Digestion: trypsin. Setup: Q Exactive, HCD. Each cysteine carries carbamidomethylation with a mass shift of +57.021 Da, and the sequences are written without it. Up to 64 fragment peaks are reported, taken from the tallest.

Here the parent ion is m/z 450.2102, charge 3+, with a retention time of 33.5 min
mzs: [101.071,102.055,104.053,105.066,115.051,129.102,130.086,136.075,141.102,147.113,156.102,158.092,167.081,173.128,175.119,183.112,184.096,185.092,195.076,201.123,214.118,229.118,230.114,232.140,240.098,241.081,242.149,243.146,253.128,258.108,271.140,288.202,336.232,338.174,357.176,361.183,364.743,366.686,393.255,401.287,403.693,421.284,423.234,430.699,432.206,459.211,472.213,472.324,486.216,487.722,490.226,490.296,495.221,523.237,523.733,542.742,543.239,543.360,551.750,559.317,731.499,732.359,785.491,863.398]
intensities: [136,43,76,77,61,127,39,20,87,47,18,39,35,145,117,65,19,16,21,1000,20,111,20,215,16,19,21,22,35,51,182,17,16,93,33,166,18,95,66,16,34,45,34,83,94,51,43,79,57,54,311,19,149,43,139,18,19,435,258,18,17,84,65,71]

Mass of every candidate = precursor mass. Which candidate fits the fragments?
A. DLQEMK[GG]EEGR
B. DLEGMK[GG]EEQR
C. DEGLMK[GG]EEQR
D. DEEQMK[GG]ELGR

Choose A, DLQEMK[GG]EEGR.

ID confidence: 99%
Fragment annotation:
  175.12 y(1)
  232.14 y(2)
  361.18 y(3)
  490.23 y(4)
  732.36 y(5)
  366.69 y(5)++
  863.40 y(6)
  432.21 y(6)++
  229.12 b(2)
  357.18 b(3)
  486.22 b(4)
  158.09 y(1)-NH3
  472.21 y(4)-H2O
  487.72 y(7)-H2O++
  551.75 y(8)-H2O++
  201.12 a(2)
  230.11 int(QE-CO)
  240.10 int(QE-H2O)
  242.15 int(LQ)
  258.11 int(QE)
  101.07 Q immonium
  102.06 E immonium
  104.05 M immonium